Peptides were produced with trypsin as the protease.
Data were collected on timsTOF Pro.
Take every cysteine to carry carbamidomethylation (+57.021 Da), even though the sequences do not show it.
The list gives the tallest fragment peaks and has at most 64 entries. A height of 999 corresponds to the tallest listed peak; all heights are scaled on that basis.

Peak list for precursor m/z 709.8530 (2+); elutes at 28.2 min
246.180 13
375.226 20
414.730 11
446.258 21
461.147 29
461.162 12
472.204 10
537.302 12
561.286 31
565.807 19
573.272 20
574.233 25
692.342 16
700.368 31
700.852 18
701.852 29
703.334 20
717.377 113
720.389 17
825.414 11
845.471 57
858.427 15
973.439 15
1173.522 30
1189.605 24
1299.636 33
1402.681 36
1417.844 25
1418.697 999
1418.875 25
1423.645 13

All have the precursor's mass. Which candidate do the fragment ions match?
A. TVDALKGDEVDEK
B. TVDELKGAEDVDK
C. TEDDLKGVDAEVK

Choose C, TEDDLKGVDAEVK. Ion types: b and y; matched: 0 for A, 0 for B and 12 for C.

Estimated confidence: 99%
Fragment matches:
y2	246.180
y3	375.226
y8-NH3++	414.730
y4	446.258
b4	461.147
y10++	537.302
y5	561.286
b5	574.233
parent-H2O++	700.852
y7	717.377
y8	845.471
b8	858.427
b9	973.439
b11	1173.522
y12-H2O	1299.636
parent	1418.697